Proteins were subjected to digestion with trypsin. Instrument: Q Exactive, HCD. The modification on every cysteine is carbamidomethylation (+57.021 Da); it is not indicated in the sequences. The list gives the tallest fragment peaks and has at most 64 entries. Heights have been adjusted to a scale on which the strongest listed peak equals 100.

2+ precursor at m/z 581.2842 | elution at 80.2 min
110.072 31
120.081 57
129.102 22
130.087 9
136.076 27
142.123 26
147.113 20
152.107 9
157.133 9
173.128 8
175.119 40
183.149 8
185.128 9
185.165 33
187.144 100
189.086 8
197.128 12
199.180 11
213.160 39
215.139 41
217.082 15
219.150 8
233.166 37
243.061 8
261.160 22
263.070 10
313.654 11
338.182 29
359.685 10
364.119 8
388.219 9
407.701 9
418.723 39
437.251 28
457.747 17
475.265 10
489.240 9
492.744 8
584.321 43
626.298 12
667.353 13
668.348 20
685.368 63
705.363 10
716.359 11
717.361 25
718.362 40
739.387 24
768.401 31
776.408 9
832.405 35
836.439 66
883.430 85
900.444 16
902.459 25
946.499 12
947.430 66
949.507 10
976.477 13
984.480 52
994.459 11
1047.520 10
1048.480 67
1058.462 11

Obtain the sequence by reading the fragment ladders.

At charge 2+, a precursor m/z of 581.2842 gives a neutral mass of 1160.554 Da.

Here is the y series, read from the C-terminus and starting from water plus a proton (19.018):
y1 175.119: +156.101 = R
y2 338.182: +163.063 = Y
y3 437.251: +99.069 = V
y4 584.321: +147.070 = F
y5 685.368: +101.047 = T
y6 832.405: +147.037 = M(+15.99)
y7 947.430: +115.025 = D
y8 1048.480: +101.050 = T
End of the y ladder to MH+: 113.08 = L/I

The matched sequence, ITDM(ox)TFVYR, has a theoretical mass of 1160.554 Da. The mass differences alone cannot distinguish L from I.

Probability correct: 99%
Fragment annotation:
175.119 → y1
338.182 → y2
437.251 → y3
584.321 → y4
685.368 → y5
832.405 → y6
947.430 → y7
1048.480 → y8
215.139 → b2
667.353 → y5-H2O
668.348 → y5-NH3
768.401 → y6-CH4SO
407.701 → y6-H2O++
883.430 → y7-CH4SO
984.480 → y8-CH4SO
197.128 → b2-H2O
187.144 → a2
189.086 → internal TD-CO
217.082 → internal TD
263.070 → internal DM(ox)
364.119 → internal TDM(ox)
120.081 → F immonium
136.076 → Y immonium